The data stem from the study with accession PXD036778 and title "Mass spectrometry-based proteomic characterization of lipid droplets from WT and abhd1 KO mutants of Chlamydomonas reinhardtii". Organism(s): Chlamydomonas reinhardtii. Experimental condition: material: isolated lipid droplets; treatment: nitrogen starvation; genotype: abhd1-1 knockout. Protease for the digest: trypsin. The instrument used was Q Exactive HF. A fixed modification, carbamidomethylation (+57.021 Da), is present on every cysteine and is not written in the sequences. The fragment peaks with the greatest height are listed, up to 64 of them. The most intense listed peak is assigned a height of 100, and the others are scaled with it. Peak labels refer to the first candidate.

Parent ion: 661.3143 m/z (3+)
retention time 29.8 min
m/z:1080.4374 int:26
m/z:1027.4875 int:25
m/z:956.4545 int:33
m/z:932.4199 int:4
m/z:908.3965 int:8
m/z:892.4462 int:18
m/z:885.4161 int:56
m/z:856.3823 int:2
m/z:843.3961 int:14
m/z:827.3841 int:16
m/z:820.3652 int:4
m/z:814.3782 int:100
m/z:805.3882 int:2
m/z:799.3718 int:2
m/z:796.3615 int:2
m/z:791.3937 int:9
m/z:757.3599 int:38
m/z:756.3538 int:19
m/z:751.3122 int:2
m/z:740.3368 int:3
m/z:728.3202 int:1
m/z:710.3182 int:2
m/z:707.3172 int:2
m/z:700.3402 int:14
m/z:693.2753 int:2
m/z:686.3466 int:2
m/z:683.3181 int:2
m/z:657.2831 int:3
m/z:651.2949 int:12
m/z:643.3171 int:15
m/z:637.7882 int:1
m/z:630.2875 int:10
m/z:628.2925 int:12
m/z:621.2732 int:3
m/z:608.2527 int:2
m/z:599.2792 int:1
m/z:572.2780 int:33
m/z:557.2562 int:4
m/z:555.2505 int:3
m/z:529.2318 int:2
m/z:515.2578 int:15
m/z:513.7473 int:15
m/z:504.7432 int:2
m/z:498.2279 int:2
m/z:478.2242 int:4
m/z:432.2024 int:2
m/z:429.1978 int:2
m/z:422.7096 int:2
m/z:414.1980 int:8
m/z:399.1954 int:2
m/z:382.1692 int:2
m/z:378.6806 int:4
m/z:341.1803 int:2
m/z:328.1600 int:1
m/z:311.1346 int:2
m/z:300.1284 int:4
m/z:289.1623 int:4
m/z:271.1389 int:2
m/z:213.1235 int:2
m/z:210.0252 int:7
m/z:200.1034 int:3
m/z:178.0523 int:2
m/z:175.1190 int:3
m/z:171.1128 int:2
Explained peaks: y1 +R (175.1190); y3 +GG (289.1623); y5 +PE (515.2578); y6 +G (572.2780); y7 +A (643.3171); y8 +G (700.3402); y9 +G (757.3599); y10 +G (814.3782); y11 +A (885.4161); y12 +A (956.4545); y13 +A (1027.4875); b2 +VA (171.1128); b4 +EE (429.1978); b5 +Q (557.2562); b6 +A (628.2925); b7 +Q (756.3538); b8 +A (827.3841); y5-NH3 (498.2279); y6-NH3 (555.2505); y8-NH3 (683.3181); y9-NH3 (740.3368); y10-H2O (796.3615); internal QA (200.1034); internal AQA (271.1389); internal QAQ (328.1600); internal QAQA (399.1954)
Peptide: VAEEQAQAQAAAGGGAGPEGGR [0.99]
Mods: none
Theoretical neutral mass: 1980.9249 Da
Mass error: -2.0 ppm
Backbone bonds with an ion: 17 of 21
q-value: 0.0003